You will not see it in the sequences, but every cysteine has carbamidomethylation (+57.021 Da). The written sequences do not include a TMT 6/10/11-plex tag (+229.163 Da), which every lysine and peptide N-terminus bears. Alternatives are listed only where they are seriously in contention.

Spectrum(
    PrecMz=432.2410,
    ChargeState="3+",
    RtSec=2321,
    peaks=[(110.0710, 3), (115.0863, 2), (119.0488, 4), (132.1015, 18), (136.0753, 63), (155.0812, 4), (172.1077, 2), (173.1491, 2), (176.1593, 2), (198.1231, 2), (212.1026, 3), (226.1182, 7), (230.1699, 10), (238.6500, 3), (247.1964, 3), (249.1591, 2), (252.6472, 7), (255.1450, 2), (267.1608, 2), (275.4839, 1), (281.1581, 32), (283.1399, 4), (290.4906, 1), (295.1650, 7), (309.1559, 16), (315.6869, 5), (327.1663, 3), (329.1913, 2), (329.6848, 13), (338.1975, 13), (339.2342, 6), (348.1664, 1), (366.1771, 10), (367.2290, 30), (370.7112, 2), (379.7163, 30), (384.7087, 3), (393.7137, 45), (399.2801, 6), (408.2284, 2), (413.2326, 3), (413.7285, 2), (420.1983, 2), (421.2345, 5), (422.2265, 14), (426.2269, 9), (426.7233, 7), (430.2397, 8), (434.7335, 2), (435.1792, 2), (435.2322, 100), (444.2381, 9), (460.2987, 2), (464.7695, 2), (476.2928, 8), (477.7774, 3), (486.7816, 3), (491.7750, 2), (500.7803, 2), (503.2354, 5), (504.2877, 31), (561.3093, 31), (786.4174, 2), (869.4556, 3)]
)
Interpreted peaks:
mz,ion
132.1015,y1
295.1650,y2
367.2290,b1
504.2877,b2
252.6472,b2++
561.3093,b3
281.1581,b3++
329.6848,b4++
786.4174,b5
393.7137,b5++
444.2381,b6++
500.7803,b7++
384.7087,b5-H2O++
869.4556,b6-H2O
435.2322,b6-H2O++
491.7750,b7-H2O++
339.2342,a1
476.2928,a2
155.0812,internal-GP
198.1231,internal-PQ-CO
226.1182,internal-PQ
283.1399,internal-GPQ
309.1559,internal-PQT-H2O
327.1663,internal-PQT
420.1983,internal-HGPQ
110.0710,Imm-H
136.0753,Imm-Y
230.1699,whole tag
Leading candidate: HHGPQTLYL
Estimated confidence: 0.99
PTMs: only the fixed ones; Error: -1.6 ppm; Share of listed intensity explained: 74%; Backbone bonds with an ion: 8 of 8; Neutral mass: 1293.701 Da

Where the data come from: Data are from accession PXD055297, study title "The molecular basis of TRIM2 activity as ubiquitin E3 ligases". Species in the dataset: Homo sapiens and Mus musculus. Recorded for this sample: method: TMT isobaric labelling, high pH reversed-phase fractionation, nanoLC-MS/MS DDA; fraction: fraction 10. Protease: trypsin. Precursors were fragmented using HCD.